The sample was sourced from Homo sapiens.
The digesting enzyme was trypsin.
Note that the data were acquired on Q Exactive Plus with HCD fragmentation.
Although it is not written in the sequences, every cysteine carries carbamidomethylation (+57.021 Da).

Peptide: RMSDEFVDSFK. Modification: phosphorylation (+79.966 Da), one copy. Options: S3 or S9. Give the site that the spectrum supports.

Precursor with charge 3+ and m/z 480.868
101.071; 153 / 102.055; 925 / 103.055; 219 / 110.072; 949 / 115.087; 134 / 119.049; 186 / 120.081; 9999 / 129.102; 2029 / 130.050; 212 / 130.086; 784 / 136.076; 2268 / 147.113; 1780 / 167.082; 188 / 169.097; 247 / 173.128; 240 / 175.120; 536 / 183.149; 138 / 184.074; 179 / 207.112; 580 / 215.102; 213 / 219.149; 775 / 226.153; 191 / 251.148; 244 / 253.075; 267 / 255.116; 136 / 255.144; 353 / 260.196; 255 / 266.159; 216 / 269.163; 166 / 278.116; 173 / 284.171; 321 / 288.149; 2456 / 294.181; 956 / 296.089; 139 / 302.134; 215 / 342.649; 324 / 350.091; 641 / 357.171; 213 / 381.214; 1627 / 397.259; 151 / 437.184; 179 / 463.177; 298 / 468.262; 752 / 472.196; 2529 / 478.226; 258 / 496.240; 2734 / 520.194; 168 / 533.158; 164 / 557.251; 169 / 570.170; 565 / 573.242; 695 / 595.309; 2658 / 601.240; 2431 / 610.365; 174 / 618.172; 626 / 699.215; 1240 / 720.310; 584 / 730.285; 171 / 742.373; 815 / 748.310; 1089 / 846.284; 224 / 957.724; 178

The modification is assigned to S3: RMS(+79.97)DEFVDSFK. ion(s): y3 at 381.214, y4 at 496.240 and y5 at 595.309 | fits: S3 | does not fit: S9.

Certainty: near certain
Labelled peaks:
E immonium 102.06
F immonium 120.08
y1-H2O 129.10
y1-NH3 130.09
y1 147.11
VD internal 215.10
b2 288.15
y2 294.18
VDS internal 302.13
b3-H3PO4 357.17
y3 381.21
b4-H3PO4 472.20
y4-H2O 478.23
y4 496.24
b4 570.17
y5 595.31
b5-H3PO4 601.24
b5 699.22
y6 742.37
b6-H3PO4 748.31
b6 846.28